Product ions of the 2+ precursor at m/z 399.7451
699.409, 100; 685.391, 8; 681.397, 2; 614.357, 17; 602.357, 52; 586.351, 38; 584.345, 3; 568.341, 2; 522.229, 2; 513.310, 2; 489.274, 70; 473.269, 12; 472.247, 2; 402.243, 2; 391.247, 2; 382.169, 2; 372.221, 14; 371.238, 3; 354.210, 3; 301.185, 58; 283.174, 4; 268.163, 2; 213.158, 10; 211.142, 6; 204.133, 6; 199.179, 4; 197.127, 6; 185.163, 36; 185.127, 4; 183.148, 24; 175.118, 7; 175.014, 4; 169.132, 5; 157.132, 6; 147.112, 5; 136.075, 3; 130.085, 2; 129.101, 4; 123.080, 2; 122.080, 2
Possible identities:
- VPISNIR - 99%
PTMs: none
Precursor mass error: -0.4 ppm
Backbone bonds with an ion: 5 of 6
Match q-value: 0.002
Taxon: Arabidopsis thaliana
Neutral mass: 797.476 Da
Peak labels: a2 = 169.132 | y1 = 175.118 | internal PI-CO = 183.148 | b2 = 197.127 | internal PI = 211.142 | y3 = 402.243 | y4-NH3 = 472.247 | y4 = 489.274 | y5-H2O = 584.345 | y5 = 602.357 | y6-H2O = 681.397 | y6 = 699.409

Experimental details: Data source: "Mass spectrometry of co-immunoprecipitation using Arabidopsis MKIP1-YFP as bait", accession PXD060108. Sample organism: Arabidopsis thaliana. Sample details: strain: Col-0; extract: anti-YFP co-immunoprecipitate. The protease here was trypsin. Acquisition was done on Q Exactive. Multiply charged fragments may be listed at their singly charged m/z, since the data were charge-deconvoluted.